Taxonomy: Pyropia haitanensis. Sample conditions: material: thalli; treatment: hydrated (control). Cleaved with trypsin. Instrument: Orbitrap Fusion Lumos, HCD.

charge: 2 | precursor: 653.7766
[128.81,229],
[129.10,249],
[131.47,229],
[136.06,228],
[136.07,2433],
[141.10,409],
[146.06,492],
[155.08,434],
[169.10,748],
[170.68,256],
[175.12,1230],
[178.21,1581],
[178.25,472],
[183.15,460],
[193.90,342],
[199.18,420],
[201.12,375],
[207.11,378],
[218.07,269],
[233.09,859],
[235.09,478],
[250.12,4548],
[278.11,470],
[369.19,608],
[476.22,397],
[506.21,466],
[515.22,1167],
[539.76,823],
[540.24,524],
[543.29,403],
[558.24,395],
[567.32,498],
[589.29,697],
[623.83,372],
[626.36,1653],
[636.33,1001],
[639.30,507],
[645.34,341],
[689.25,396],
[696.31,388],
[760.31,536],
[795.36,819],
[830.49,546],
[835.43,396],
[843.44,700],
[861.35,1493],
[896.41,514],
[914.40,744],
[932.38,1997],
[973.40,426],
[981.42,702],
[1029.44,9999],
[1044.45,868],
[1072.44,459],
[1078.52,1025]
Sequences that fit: unidentified
Observed mass: 1305.539 Da